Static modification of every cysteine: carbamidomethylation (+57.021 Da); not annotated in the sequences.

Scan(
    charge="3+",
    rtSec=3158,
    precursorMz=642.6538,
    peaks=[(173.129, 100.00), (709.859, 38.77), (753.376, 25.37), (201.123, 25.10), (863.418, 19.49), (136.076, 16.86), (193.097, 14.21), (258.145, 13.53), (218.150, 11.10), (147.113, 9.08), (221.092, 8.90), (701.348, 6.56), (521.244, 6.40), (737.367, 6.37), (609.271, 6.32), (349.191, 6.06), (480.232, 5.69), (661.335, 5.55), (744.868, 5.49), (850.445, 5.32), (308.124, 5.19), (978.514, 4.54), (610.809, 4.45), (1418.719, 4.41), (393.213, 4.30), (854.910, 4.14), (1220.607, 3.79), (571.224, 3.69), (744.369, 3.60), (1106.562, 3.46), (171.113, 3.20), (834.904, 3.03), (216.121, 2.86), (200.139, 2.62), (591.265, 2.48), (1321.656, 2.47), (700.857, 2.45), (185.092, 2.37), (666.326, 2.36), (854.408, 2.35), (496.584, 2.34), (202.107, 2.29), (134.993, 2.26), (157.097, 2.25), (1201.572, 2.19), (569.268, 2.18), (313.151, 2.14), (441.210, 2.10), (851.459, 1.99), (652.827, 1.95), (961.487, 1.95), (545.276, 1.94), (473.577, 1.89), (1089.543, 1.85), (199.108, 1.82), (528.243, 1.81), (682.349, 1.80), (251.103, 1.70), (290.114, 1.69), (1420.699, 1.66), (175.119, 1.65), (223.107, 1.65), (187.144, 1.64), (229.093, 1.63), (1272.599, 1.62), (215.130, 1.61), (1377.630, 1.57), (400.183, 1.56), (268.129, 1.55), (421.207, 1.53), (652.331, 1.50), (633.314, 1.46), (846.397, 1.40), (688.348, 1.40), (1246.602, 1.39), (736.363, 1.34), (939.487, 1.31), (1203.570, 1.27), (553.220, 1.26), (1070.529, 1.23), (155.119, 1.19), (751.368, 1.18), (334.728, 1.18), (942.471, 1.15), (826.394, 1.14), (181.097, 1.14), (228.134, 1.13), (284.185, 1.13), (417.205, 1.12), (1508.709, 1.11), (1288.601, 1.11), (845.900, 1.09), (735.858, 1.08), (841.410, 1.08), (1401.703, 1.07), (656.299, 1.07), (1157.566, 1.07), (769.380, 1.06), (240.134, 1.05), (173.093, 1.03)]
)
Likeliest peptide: SLGYSPTNQQLKEMMAK, probability 99%
Mods: none; Molecular formula: C82H136N22O27S2; Matched intensity: 86%; Bonds covered: 15 of 16; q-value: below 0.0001; Protein match: Calmodulin (Esi_0271_0046, D8LJU6); Protein's organism: Ectocarpus siliculosus; Order not shown by the fragments: S1-L2
Peak annotations: 136.08 = imm(Y), 147.11 = y1, 157.10 = int SP-28, 171.11 = int LG, 173.13 = a2, 181.10 = int PT-18, 185.09 = int SP, 193.10 = int GY-28, 199.11 = int PT, 200.14 = y2-18, 201.12 = b2, 218.15 = y2, 221.09 = int GY, 223.11 = int YS-28, 240.13 = b3-18, 251.10 = int YS, 258.15 = b3, 290.11 = int GYS-18, 308.12 = int GYS, 313.15 = int PTN, 349.19 = y3, 393.21 = a4, 400.18 = int SPTN, 421.21 = b4, 441.21 = int PTNQ, 480.23 = y4, 545.28 = y9-17^2, 569.27 = int PTNQQ, 591.27 = y5-18, 609.27 = y5, 610.81 = y10^2, 652.33 = y11-18^2, 652.83 = y11-17^2, 661.34 = y11^2, 682.35 = int PTNQQL, 700.86 = y12-18^2, 701.35 = y12-17^2, 709.86 = y12^2, 737.37 = y6, 744.37 = y13-18^2, 744.87 = y13-17^2, 753.38 = y13^2, 826.39 = y14-17^2, 834.90 = y14^2, 845.90 = b15-18^2, 846.40 = b15-17^2, 850.45 = y7, 854.41 = y15-18^2, 854.91 = b15^2, 863.42 = y15^2, 961.49 = y8-17, 978.51 = y8, 1089.54 = y9-17, 1106.56 = y9, 1203.57 = y10-17, 1220.61 = y10, 1321.66 = y11, 1401.70 = y12-17, 1418.72 = y12

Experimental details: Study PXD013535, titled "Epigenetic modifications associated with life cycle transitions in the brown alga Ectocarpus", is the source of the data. The sample was sourced from Ectocarpus siliculosus. Experimental condition: strain: Ec32; material: histones from isolated nuclei; extract: acid-extracted histones, SDS-PAGE gel band, protease digest. Proteolysis was carried out with trypsin. Mass spectrometer Q Exactive HF-X, fragmentation HCD.